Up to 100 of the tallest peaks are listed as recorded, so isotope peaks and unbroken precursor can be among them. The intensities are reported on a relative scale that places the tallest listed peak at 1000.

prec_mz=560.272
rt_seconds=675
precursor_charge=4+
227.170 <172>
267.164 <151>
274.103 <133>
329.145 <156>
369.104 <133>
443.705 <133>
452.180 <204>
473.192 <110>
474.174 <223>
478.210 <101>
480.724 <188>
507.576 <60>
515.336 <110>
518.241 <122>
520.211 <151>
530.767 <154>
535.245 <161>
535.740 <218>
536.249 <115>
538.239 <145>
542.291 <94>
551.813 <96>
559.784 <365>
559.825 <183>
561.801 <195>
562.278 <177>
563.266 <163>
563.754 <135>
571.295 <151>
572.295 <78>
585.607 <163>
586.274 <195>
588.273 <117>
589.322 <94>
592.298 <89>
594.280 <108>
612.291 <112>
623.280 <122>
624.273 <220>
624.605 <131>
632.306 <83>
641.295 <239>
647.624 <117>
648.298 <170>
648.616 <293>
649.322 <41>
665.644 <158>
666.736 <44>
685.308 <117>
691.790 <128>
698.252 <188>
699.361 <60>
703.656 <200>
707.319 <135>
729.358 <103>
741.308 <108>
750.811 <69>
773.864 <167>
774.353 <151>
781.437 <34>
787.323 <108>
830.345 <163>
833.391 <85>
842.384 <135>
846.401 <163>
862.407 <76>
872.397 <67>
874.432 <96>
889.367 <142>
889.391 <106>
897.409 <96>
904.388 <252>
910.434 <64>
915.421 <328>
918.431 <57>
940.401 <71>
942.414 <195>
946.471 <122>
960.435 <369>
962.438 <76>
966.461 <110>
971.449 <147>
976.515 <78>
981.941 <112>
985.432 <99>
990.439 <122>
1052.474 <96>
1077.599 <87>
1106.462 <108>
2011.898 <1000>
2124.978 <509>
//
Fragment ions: 571.295 -> y5, 729.358 -> y7, 915.421 -> y9, 1052.474 -> y10, 641.295 -> y13++, 773.864 -> y16++, 842.384 -> y17++, 585.607 -> y18+++, 647.624 -> y20+++, 2011.898 -> y21, 2124.978 -> y22, 897.409 -> y9-H2O, 833.391 -> y17-H2O++, 962.438 -> y20-NH3++, 274.103 -> GES internal, 329.145 -> AADA internal, 572.295 -> y5 13C
Assignment: ILAADAHGAHGTAHGESAEASHK
Reliability: high
Molecular formula: C93H144N32O33 | Matched intensity: 26% | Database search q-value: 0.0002 | Protein: Quinol:cytochrome c oxidoreductase quinone-binding subunit 2 (SAMN05444388_101276, A0A1M6RC66) | Protein positions: 40-62 | Taxon: Flavobacterium johnsoniae | Observed mass: 2237.059 Da

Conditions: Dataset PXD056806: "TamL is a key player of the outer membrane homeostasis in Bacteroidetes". The sample was taken from Flavobacterium johnsoniae. Sample conditions: medium: CYE medium. Proteins were subjected to digestion with trypsin. The instrument was timsTOF Pro.